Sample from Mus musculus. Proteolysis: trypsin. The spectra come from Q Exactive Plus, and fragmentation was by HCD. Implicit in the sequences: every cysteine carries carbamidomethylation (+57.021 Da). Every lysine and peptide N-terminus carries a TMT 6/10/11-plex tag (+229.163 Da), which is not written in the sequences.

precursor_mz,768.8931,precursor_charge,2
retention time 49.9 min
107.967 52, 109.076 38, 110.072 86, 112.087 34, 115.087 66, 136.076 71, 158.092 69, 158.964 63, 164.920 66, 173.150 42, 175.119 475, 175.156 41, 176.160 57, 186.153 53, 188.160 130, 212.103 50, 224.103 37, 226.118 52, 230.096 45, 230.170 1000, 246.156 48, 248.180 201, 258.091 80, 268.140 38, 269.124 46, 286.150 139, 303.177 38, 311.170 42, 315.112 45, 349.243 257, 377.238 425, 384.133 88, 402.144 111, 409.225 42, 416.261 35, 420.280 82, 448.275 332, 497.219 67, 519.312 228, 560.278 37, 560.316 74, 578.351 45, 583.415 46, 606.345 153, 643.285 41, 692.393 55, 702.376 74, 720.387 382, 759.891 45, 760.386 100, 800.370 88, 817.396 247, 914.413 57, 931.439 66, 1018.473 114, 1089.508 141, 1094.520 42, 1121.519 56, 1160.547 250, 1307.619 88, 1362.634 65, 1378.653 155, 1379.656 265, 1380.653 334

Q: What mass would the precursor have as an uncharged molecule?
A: Applying (m/z − 1.00728) × 2 yields 1535.772 Da.

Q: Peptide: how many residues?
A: Number of residues: 12.

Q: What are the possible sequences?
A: FAASNPCGSIQR
Assignment confidence: 99%

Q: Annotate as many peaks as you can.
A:
175.119 → y(1)
303.177 → y(2)
416.261 → y(3)
560.316 → y(5)
817.396 → y(7)
931.439 → y(8)
1018.473 → y(9)
1089.508 → y(10)
1160.547 → y(11)
377.238 → b(1)
448.275 → b(2)
519.312 → b(3)
606.345 → b(4)
720.387 → b(5)
1121.519 → b(9)
158.092 → y(1)-NH3
286.150 → y(2)-NH3
800.370 → y(7)-NH3
914.413 → y(8)-NH3
702.376 → b(5)-H2O
349.243 → a(1)
420.280 → a(2)
578.351 → a(4)
692.393 → a(5)
759.891 → precursor-H2O 2+
760.386 → precursor-NH3 2+
212.103 → internal-NP
230.096 → internal-PC-CO
258.091 → internal-PC
315.112 → internal-PCG
402.144 → internal-PCGS
643.285 → internal-PCGSIQ
112.087 → Imm-R-NH3
230.170 → intact tag

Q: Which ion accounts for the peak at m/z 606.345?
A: Assignment for m/z 606.345: b(4), i.e. the first 4 residues (FAAS), charge 1+.

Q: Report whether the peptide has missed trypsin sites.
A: Zero missed sites.

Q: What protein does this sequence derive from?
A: Midasin (Mdn1, A2ANY6), residues 969 to 980.

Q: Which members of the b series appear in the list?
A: b1, b2, b3, b4, b5 and b9.